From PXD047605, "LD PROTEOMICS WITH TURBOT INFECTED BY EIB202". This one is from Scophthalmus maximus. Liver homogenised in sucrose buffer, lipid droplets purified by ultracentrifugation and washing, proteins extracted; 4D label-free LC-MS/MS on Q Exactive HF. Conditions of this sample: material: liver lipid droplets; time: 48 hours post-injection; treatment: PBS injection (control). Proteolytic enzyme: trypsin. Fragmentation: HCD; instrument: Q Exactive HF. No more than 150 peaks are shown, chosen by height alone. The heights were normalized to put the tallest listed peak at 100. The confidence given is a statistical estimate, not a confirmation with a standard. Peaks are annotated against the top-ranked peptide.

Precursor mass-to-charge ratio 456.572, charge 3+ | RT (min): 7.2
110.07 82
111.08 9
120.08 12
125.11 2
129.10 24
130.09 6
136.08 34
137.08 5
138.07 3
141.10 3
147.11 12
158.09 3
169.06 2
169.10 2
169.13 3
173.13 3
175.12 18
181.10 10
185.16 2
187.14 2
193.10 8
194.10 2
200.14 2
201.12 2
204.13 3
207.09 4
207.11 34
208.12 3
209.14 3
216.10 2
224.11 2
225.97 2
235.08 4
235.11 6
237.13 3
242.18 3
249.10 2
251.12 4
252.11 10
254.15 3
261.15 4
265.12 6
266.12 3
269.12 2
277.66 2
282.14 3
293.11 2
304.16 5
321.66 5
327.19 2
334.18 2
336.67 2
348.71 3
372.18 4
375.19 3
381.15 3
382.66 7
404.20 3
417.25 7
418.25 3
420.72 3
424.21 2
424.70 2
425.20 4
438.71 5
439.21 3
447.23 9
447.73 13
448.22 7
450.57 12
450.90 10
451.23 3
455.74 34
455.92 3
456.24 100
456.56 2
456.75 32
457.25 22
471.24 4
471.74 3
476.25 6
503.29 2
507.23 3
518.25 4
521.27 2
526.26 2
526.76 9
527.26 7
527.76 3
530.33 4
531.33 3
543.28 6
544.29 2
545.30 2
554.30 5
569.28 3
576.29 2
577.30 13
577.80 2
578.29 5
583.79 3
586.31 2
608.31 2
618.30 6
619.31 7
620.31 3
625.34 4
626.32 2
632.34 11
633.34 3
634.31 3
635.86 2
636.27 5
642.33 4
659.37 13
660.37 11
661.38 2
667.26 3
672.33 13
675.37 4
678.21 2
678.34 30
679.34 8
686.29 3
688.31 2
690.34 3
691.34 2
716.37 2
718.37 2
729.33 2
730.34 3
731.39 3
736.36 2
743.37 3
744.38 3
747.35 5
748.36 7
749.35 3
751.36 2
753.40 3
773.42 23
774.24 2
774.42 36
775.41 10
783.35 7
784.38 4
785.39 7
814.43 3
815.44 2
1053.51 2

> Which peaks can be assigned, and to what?
110.07,imm(H)
111.08,imm(H)+i
158.09,a2
169.06,b2-NH3
175.12,y1
277.66,y4(2+)
282.14,b3-NH3
304.16,y2
417.25,y3
418.25,y3+i
420.72,y7(2+)
450.57,parent-H2O(3+)
450.90,parent-H2O(3+)+i
451.23,int AHLE
471.24,y8(2+)
526.26,y9-H2O(2+)
526.76,y9-NH3(2+)
527.26,y9-NH3(2+)+i
554.30,y4
608.31,y5-NH3
625.34,y5
736.36,y6-NH3
743.37,b7
753.40,y6

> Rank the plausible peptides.
QGLQTSQAHLER
Confidence in the match: 99%
Another precursor seems to contribute: HNELLER (2+, m/z 455.74): b2 252.11, b3 381.15, y4 530.33, y5 659.37, y6 773.42